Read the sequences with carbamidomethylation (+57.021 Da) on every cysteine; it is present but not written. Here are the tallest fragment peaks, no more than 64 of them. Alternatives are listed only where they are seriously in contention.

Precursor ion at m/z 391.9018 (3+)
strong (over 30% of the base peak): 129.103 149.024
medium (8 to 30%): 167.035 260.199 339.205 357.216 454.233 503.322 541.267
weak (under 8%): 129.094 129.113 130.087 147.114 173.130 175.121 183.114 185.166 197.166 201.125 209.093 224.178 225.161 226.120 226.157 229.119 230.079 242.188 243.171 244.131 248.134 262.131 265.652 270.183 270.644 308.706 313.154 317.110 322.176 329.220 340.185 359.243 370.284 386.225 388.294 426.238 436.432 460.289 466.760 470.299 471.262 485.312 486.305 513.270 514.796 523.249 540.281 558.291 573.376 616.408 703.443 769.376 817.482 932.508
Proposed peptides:
#1 KIDNSLDKLK (firm, 99%)
Modifications: none
Chemical formula: C51H92N14O17
Theoretical neutral mass: 1172.6765 Da
Mass error: +6.0 ppm
Explained intensity: 49%
Backbone bonds with an ion: 8 of 9
Annotation: y1-H2O 129.103, y1-NH3 130.087, y1 147.114, b2-H2O 224.178, b2-NH3 225.161, b2 242.188, y2-NH3 243.171, y2 260.199, b5-H2O 2+ 270.644, y5 2+ 308.706, int DNS 317.110, a3 329.220, b3-H2O 339.205, b3-NH3 340.185, b3 357.216, y3-H2O 370.284, parent-NH3 3+ 386.225, y3 388.294, b4-NH3 454.233, y8 2+ 466.760, int LDKL 470.299, b4 471.262, y4-H2O 485.312, y4 503.322, b5-H2O 540.281, b5-NH3 541.267, b5 558.291, y5 616.408, y6 703.443, b7-NH3 769.376, y7 817.482, y8 932.508

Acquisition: The sample was sourced from Homo sapiens. The data were collected using HCD fragmentation.